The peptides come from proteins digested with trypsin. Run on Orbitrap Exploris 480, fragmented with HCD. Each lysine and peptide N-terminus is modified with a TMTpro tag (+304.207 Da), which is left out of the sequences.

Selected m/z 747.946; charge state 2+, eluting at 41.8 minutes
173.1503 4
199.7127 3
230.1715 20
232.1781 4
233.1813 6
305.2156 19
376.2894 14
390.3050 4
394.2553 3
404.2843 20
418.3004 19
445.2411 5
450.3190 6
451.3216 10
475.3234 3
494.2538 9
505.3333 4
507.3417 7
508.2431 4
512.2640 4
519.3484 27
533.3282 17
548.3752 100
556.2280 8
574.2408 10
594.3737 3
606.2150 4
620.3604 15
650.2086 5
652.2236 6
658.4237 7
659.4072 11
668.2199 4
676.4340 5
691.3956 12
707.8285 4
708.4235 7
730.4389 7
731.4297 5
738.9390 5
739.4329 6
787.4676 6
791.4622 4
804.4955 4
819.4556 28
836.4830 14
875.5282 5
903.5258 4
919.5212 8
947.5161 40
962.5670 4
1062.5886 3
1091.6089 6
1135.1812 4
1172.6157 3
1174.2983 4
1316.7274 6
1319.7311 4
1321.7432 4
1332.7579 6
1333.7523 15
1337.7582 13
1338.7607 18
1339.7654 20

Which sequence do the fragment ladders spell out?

A precursor at m/z 747.946 with charge 2+ means a neutral mass of 1493.877 Da.

y ladder from the C-terminus, baseline water + proton = 19.018:
y1 451.3216: +432.3038 = K(+304.21)
y2 548.3752: +97.0536 = P
y3 676.4340: +128.0588 = Q
y4 804.4955: +128.0615 = Q
y5 875.5282: +71.0327 = A
y6 962.5670: +87.0388 = S
y7 1091.6089: +129.0419 = E
From the last y ion up to MH+: 403.28 = V with the terminal +304.21

b ladder, starting at 1.007 for a proton, read from the N-terminus:
b1 404.2843: +403.2770 = V with the terminal +304.21
b2 533.3282: +129.0439 = E
b3 620.3604: +87.0322 = S
b4 691.3956: +71.0352 = A
b5 819.4556: +128.0600 = Q
b6 947.5161: +128.0605 = Q
Going from the last b ion to the whole peptide (MH+ minus water): 529.36 = a gap, perhaps K(+304.21) + P

The peptide assignment is VESAQQPK, for which the calculated mass is 1493.870 Da.

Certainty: 0.99
Peak assignments:
451.3216 y1+
548.3752 y2+
676.4340 y3+
804.4955 y4+
875.5282 y5+
962.5670 y6+
1091.6089 y7+
404.2843 b1+
533.3282 b2+
620.3604 b3+
691.3956 b4+
819.4556 b5+
947.5161 b6+
658.4237 y3-H2O+
659.4072 y3-NH3+
787.4676 y4-NH3+
376.2894 a1+
505.3333 a2+
791.4622 a5+
919.5212 a6+
738.9390 prec-H2O++
739.4329 prec-NH3++
305.2156 whole tag